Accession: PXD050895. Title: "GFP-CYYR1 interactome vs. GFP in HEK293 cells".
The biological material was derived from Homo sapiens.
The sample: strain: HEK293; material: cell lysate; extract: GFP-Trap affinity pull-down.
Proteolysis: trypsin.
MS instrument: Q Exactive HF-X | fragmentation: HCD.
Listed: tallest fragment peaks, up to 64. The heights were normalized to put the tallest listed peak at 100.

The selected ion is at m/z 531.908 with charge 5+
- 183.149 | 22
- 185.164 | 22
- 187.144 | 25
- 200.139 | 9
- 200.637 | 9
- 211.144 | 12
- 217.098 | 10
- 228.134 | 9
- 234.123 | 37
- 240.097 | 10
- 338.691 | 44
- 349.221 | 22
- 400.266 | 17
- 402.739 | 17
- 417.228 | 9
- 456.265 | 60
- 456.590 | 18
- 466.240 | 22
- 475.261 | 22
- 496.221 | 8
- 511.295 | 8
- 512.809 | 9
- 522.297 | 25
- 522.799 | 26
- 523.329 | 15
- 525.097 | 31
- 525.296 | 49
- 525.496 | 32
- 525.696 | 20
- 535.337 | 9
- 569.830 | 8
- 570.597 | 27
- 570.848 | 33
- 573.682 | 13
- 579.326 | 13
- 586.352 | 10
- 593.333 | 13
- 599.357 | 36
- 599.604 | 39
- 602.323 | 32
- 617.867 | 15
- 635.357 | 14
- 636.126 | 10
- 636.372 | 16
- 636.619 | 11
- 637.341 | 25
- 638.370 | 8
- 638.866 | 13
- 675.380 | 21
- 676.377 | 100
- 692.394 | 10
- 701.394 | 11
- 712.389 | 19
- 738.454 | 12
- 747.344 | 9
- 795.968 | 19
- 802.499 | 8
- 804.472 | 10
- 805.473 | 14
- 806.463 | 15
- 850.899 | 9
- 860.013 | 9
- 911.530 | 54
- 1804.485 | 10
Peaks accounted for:
234.123	a2
338.691	y5 2+
349.221	y8 3+
402.739	y6 2+
466.240	y3
523.329	y8 2+
579.326	y4
586.352	y14 3+
676.377	y5
804.472	y6
First choice: NFDLRPGVIVRDLDLKKPIYQR
How sure: strong
Chemical formula: C121H199N35O32 | Backbone bonds with an ion: 6 of 21 | Taxon: Homo sapiens | Precursor neutral mass: 2654.504 Da | Order not shown by the fragments: N1-V8, I9-D14, L15-K16, Y20-R22